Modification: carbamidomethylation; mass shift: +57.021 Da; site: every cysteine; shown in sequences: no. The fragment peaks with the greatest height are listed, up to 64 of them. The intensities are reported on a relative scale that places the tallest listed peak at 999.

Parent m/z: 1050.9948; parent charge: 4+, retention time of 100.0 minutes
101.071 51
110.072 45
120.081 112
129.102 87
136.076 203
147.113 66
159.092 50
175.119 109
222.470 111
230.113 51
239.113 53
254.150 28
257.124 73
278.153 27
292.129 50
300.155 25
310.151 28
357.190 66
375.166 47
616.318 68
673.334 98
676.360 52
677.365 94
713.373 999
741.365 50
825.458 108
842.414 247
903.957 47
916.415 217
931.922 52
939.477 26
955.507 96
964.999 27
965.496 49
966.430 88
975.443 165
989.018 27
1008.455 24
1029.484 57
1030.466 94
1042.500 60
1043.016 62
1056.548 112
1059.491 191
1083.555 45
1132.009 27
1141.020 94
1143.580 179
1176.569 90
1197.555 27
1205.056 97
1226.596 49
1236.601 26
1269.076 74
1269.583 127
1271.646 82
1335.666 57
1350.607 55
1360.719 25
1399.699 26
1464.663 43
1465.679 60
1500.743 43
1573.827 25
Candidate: ETMNPHDIVQDAIHNFSPAYQQYTQQSTLEPGPTWR selected as M+1, 0.90
PTMs: none; Formula: C185H271N51O60S; Calculated mass: 4198.9443 Da; From protein: Transmembrane protein 184B (TMEM184B, Q9Y519); Species: Homo sapiens
Labelled peaks: y1 = 175.12; y5 = 616.32; y6 = 713.37; y6²⁺ = 357.19; y7 = 842.41; y8 = 955.51; y9 = 1056.55; y10 = 1143.58; y11 = 1271.65; y12 = 1399.70; y13 = 1500.74; b13 = 1464.66; b16²⁺ = 931.92; b17²⁺ = 975.44; b19²⁺ = 1059.49; b20²⁺ = 1141.02; b21²⁺ = 1205.06; b22²⁺ = 1269.08; b23²⁺ = 1350.61; b17-H2O²⁺ = 966.43; b20-H2O²⁺ = 1132.01; int. TQ = 230.11; int. QQ = 257.12; int. YQ = 292.13; int. DAI = 300.16; immonium Q = 101.07; immonium H = 110.07; immonium F = 120.08; immonium Y = 136.08; immonium W = 159.09; b22²⁺ iso1 = 1269.58; b13 iso1 = 1465.68

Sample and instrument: Sample: Homo sapiens. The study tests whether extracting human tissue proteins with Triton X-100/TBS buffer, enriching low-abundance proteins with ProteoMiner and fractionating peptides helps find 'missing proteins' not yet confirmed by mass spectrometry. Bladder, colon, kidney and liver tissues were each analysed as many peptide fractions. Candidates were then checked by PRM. Sample details: material: bladder tissue; method: LC-MS/MS, Q Exactive HF. Protein cleavage by trypsin. Dissociation method: HCD.